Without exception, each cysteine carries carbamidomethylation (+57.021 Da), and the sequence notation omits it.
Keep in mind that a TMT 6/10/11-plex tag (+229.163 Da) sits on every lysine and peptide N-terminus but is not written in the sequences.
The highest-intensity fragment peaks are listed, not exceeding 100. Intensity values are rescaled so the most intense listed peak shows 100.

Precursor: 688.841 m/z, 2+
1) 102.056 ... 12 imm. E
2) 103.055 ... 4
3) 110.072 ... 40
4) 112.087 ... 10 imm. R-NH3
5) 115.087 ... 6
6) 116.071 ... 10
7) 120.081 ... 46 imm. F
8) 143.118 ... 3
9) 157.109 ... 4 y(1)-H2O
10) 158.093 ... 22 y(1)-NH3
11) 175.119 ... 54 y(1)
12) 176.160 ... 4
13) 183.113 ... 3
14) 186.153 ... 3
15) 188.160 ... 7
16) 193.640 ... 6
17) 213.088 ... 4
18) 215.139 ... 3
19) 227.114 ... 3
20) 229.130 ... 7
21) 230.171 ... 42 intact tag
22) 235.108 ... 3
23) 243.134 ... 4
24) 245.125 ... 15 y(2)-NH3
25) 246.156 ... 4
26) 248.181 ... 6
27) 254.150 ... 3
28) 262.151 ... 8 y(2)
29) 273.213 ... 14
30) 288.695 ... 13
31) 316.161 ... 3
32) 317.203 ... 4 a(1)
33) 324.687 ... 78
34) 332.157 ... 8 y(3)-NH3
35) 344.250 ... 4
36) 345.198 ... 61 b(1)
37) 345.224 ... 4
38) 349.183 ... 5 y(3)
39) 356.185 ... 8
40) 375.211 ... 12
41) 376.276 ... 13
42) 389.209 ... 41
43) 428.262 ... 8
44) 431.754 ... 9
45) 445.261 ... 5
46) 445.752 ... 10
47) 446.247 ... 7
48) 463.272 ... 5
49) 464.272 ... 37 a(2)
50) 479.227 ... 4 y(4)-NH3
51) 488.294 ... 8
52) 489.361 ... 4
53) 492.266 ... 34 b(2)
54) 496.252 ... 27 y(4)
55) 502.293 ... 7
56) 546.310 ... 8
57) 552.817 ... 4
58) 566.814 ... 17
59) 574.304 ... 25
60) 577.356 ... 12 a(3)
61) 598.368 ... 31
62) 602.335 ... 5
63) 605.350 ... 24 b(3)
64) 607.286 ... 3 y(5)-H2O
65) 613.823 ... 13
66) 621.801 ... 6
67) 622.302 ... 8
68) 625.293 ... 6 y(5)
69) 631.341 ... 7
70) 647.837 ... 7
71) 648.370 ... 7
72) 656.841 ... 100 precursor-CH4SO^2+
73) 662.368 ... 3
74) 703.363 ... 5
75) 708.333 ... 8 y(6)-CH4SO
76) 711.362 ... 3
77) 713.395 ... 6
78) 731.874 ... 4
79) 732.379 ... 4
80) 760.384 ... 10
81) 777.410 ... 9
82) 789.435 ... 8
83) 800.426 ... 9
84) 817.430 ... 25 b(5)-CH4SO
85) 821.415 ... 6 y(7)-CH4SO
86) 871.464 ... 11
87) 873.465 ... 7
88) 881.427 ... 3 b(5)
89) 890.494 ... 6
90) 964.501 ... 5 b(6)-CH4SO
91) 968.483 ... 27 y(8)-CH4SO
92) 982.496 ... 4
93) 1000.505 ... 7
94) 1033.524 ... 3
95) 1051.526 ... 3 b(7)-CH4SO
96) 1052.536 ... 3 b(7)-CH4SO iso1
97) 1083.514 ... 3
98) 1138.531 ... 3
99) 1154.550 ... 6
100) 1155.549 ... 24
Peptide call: DFLM[Oxidation]EFSSR (99%)
Theoretical neutral mass: 1375.6645 Da; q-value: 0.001
Apparently also in the isolation window: RFDEILEASDGIM[Oxidation]VAR (3+), giving 246.156: y(2), 345.224: y(3), 648.370: b(3), 662.368: y(6), 777.410: b(4), 890.494: b(5)

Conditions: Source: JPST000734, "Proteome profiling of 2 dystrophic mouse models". This one is from Mus musculus. Experimental condition: strain: C57BL/6 background; material: tibialis anterior muscle; health: mixed: healthy and Duchenne muscular dystrophy models; multiplexed genotypes: wild type, mdx, mdx52 (3 mice each); fraction: IEF fraction 32. The protease used was trypsin. Fragmentation was carried out by HCD, with Q Exactive as the instrument.